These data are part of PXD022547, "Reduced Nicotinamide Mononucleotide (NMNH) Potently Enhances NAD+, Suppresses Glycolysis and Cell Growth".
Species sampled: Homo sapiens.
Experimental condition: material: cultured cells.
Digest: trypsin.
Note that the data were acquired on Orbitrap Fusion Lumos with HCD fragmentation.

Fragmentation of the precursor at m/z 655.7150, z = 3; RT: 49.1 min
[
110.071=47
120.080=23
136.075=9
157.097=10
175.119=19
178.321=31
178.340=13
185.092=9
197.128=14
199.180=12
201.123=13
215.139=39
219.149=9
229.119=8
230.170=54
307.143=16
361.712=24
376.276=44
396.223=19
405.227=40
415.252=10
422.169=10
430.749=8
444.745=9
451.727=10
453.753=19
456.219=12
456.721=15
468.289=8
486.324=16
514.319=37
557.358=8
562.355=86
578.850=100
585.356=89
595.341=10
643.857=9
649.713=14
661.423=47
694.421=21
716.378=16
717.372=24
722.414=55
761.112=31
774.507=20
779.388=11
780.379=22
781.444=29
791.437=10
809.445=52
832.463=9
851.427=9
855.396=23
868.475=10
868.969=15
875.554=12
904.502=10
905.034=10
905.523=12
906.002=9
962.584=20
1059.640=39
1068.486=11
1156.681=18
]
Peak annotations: 376.276 is y1; 562.355 is y2; 661.423 is y3; 774.507 is y4; 875.554 is y5; 962.584 is y6; 1059.640 is y7; 578.850 is y8^2; 415.252 is b3; 514.319 is b4; 585.356 is b5; 722.414 is b6; 361.712 is b6^2; 809.445 is b7; 405.227 is b7^2; 453.753 is b8^2; 791.437 is b7-18; 396.223 is b7-18^2; 444.745 is b8-18^2; 643.857 is b12-18^2; 486.324 is a4; 557.358 is a5; 694.421 is a6; 649.713 is parent-18^3; 157.097 is int. GV; 185.092 is int. SP; 197.128 is int. TL-18; 215.139 is int. TL; 595.341 is int. PPSTLV; 110.071 is imm. H; 230.170 is cleaved tag
Best hit: (+229.16)-GAGVAHSPPSTLVWK(+229.16), almost certain
PTMs: a TMT 6/10/11-plex tag on the N-terminus and a TMT 6/10/11-plex tag on K15
Chemical formula: C85[13C]8H147N21[15N]2O23
Calculated mass: 1964.1249 Da
Mass error: -0.9 ppm
Matched intensity: 67%
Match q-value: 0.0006
Protein's organism: Homo sapiens
Termini: one end was not made by the enzyme